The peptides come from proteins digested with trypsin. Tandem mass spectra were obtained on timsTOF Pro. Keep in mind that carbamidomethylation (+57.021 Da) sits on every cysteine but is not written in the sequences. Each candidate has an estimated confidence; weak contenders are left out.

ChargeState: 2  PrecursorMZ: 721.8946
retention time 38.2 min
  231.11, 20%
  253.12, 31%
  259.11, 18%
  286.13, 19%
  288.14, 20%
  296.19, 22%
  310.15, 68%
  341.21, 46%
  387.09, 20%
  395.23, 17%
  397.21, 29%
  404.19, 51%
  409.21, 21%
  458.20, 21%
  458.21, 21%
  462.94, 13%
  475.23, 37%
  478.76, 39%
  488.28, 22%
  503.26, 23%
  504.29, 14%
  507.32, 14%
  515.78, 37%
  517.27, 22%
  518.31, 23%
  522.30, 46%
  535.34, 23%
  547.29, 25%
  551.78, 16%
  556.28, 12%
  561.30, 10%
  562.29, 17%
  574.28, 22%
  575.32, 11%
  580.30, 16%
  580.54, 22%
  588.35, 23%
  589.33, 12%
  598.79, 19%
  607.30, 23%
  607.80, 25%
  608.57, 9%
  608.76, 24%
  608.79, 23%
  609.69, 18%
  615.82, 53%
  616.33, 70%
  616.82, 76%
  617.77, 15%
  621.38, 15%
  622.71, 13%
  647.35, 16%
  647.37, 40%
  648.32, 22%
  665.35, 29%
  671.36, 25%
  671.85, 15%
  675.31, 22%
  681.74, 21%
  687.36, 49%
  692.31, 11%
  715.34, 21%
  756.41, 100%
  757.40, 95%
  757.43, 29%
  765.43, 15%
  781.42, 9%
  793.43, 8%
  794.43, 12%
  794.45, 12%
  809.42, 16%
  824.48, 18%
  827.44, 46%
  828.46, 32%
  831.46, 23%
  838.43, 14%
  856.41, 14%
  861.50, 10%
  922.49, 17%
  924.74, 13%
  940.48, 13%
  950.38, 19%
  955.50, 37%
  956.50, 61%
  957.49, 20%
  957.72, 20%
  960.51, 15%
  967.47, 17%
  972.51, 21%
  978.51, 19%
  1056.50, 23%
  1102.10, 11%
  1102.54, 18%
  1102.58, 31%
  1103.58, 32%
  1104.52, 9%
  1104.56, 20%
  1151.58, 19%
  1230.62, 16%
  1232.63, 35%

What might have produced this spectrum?
LVQFQAPHLVGPH
P(correct): 0.99
Runners-up: none in contention

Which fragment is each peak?
ion	m/z
y(3)	310.15
b(3)	341.21
QFQ internal	404.19
y(4)	409.21
b(4)	488.28
VQFQ internal	503.26
PHLVG internal	504.29
y(5)	522.30
y(11)-NH3^2	607.30
y(11)-NH3^2+i	607.80
y(11)^2	615.82
b(5)	616.33
y(12)^2	665.35
b(6)	687.36
y(7)	756.41
y(8)	827.44
y(9)	955.50
y(10)	1102.58
y(10)+i	1103.58
y(11)	1230.62